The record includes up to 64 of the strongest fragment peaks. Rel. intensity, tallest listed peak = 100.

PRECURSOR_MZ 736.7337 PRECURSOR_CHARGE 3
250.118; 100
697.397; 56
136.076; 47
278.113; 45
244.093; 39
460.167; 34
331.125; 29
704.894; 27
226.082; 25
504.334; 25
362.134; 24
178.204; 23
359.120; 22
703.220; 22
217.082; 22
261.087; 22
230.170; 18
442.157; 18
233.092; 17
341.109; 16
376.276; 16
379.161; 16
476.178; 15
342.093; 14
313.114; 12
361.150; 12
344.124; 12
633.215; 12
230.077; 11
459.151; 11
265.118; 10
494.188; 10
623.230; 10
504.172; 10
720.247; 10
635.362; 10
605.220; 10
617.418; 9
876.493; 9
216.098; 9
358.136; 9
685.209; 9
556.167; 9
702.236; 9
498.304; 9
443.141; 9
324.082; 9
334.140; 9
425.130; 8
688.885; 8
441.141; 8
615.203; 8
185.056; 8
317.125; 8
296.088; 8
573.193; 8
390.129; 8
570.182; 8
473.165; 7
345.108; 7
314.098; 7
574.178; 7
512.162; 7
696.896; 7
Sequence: REIVHIQAGQC[Carbamidomethyl]GNQIGAK[TMT6plex] (confidence 40%); or REIVHLQAGQC[Carbamidomethyl]GNQIGAK[TMT6plex] (confidence 40%)
Observed mass: 2207.179 Da
Peak annotations under the best match: 230.17 = cleaved tag, 376.28 = y1, 498.30 = b4, 504.33 = y3, 617.42 = y4, 635.36 = b5

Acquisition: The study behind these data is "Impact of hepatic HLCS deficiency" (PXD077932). The sample is from Mus musculus. Sample details: run type: fraction series; material: liver; genotype: Hlcs floxed; time: 24 h fasted; tmt mix: eGFP-injected control and iCre-injected Hlcs liver knockout; fraction: 18. The digestion used trypsin. The measurements used Orbitrap Fusion Lumos as the mass spectrometer and HCD for fragmentation.